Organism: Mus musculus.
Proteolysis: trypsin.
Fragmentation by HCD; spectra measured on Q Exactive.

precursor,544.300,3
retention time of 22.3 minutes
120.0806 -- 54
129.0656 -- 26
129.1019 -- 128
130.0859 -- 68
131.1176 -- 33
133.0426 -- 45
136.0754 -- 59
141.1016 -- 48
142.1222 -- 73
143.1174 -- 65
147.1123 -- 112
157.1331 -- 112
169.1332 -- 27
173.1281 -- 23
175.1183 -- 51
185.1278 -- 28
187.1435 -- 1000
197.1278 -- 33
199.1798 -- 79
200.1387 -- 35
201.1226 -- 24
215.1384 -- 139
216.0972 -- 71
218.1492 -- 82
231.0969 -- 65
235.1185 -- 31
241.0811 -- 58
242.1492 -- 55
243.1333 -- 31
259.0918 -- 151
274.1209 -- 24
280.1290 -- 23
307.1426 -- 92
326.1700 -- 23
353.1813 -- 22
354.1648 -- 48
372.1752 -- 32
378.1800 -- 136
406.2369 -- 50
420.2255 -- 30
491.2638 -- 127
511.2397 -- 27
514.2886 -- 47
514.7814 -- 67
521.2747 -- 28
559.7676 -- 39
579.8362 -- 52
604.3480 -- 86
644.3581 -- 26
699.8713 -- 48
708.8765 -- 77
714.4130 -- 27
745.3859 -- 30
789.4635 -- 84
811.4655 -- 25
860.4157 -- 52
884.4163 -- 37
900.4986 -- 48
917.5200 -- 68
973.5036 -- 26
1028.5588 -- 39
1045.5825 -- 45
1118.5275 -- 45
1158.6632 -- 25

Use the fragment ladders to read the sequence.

The precursor, m/z 544.300 with charge state 3+, has neutral mass 1629.878 Da.

Here is the y series, read from the C-terminus and starting from water plus a proton (19.018):
y1 147.1123: +128.0945 = K
y2 218.1492: +71.0369 = A
y3 378.1800: +160.0308 = C(+57.02)
y4 491.2638: +113.0838 = L/I
y5 604.3480: +113.0842 = L/I
y6 789.4635: +185.1155 = K(+57.02)
y7 917.5200: +128.0565 = Q
y8 1045.5825: +128.0625 = Q
y9 1158.6632: +113.0807 = L/I
Spacing between the final y ion and MH+: 472.22 = an unassigned stretch

What the steps support is (472.22 Da)LQQK[+57.0215]LLC[+57.0215]AK; they leave the rest open. I and L are not distinguished.

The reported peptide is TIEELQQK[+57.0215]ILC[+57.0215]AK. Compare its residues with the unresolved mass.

472.22 Da is TIEE, whose residues add up to 472.217.
The whole peptide comes to 1629.876 Da, against 1629.878 measured.

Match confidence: 90%
Fragment annotation: 147.1123 y1 | 218.1492 y2 | 378.1800 y3 | 491.2638 y4 | 604.3480 y5 | 789.4635 y6 | 917.5200 y7 | 1045.5825 y8 | 1158.6632 y9 | 579.8362 y9 2+ | 644.3581 y10 2+ | 708.8765 y11 2+ | 215.1384 b2 | 129.1019 y1-H2O | 130.0859 y1-NH3 | 200.1387 y2-H2O | 201.1226 y2-NH3 | 900.4986 y7-NH3 | 1028.5588 y8-NH3 | 514.7814 y8-NH3 2+ | 699.8713 y11-H2O 2+ | 197.1278 b2-H2O | 326.1700 b3-H2O | 187.1435 a2 | 231.0969 int. EE-CO | 241.0811 int. EE-H2O | 242.1492 int. LQ | 243.1333 int. IE | 259.0918 int. EE | 274.1209 int. LC[+57.0215] | 354.1648 int. IEE-H2O | 372.1752 int. IEE | 133.0426 Imm-C(cam)